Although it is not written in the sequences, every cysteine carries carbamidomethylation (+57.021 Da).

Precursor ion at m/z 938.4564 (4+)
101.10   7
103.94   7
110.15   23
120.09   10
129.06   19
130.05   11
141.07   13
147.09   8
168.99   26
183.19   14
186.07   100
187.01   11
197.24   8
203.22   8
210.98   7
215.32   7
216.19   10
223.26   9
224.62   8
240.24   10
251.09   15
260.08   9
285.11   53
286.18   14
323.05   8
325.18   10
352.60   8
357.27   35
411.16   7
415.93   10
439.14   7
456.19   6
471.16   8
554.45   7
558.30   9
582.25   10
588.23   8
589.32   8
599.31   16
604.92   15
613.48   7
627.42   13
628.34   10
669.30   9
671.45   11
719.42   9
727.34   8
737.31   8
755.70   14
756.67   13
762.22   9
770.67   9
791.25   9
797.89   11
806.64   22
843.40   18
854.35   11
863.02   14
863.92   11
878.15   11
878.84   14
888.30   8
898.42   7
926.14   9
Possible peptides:
1. ANVM[+15.9949]SSQLHSLTHFSDISALTGGTAHLDEDQNPIK (probable, 85%)
2. ANVMSSQLHSLTHFSDISALTGGTAH[+15.9949]LDEDQNPIK (unlikely, 5%)
The peaks do not settle the modification site.
Modified residues: oxidation on M4
Molecular formula: C159H252N46O57S
Theoretical neutral mass: 3749.7955 Da
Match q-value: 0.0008
What each peak is, taking the likeliest candidate: 110.15 -> imm. H | 120.09 -> imm. F | 129.06 -> y1-H2O | 147.09 -> y1 | 168.99 -> b2-NH3 | 186.07 -> b2 | 260.08 -> y2 | 285.11 -> b3 | 357.27 -> y3 | 588.23 -> b6-H2O | 599.31 -> y5 | 604.92 -> y10^2+ | 719.42 -> y13^2+ or b20^3+ | 843.40 -> y7

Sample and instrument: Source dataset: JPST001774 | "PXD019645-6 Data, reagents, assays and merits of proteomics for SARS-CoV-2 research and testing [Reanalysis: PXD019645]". The proteins had been digested by trypsin. Tandem mass spectra were obtained on Orbitrap Fusion Lumos. Fragments were measured at unit resolution, so match them within 0.5 m/z.